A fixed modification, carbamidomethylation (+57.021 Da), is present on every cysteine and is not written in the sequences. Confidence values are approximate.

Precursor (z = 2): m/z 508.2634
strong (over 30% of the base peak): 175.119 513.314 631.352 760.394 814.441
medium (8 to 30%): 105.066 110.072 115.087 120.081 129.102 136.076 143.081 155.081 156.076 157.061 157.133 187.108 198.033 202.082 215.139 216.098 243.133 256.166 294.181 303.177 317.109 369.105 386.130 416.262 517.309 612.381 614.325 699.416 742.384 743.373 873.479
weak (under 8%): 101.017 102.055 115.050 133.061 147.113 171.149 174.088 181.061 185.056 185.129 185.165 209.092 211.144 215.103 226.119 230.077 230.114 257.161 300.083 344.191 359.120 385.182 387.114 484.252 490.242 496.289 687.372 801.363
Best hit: SNDSVPQLR (0.99)
PTMs: none
Elemental formula: C41H70N14O16
Calculated monoisotopic mass: 1014.5094 Da
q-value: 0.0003
From protein: Triple specificity protein phosphatase PtpB (ptpB, I6WXK4)
Position in protein: 192-200
Organism: Mycobacterium tuberculosis
Neutral mass: 1014.512 Da
Annotated peaks:
  513.31 y(4)
  175.12 y(1)
  814.44 y(7)
  699.42 y(6)
  202.08 b(2)
  317.11 b(3)
  386.13 b(4)-H2O
  612.38 y(5)
  416.26 y(3)
  185.06 b(2)-NH3
  174.09 a(2)
  300.08 b(3)-NH3
  387.11 b(4)-NH3
  496.29 y(4)-NH3
  257.16 y(4) 2+
Probable co-eluting peptide: AALENTLQR/2 at m/z 508.28, with b(2) 143.08, b(3) 256.17, y(2) 303.18, y(4) 517.31, y(5) 631.35, y(6) 760.39, y(7) 873.48

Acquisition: The study's record names Homo sapiens and Mycobacterium tuberculosis H37Rv. Digestion: trypsin. Instrument = Q Exactive HF-X.